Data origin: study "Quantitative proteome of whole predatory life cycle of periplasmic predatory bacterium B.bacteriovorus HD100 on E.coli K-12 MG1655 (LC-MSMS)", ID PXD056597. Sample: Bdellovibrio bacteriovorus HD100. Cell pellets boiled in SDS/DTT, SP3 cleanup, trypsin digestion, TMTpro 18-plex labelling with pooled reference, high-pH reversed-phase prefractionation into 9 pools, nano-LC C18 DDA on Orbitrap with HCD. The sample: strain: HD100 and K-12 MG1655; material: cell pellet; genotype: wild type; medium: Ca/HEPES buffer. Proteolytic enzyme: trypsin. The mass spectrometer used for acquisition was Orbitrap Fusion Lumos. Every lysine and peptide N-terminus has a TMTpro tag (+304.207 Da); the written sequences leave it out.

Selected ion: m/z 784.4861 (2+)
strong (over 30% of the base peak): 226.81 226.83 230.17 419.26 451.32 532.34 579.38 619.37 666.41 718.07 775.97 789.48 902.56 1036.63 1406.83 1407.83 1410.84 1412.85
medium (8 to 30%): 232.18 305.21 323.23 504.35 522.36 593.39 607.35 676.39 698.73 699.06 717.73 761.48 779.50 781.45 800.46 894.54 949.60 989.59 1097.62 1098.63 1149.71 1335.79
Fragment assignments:
- y1, 451.32
- y2, 579.38
- y3, 666.41
- y4, 779.50
- y6, 949.60
- y7, 1036.63
- y8, 1149.71
- b1, 419.26
- b2, 532.34
- b3, 619.37
- b4, 676.39
- b5, 789.48
- b6, 902.56
- b7, 989.59
- y4-H2O, 761.48
- a2, 504.35
- prec-NH3^2+, 775.97
- cleaved tag, 305.21
Top hit: NLSGLLSQK
ID confidence: very high, 99%
Modifications: only the fixed ones
Calculated monoisotopic mass: 1566.9590 Da
Precursor error: -0.9 ppm
Share of listed intensity explained: 46%
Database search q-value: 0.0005
Order taken from the database: none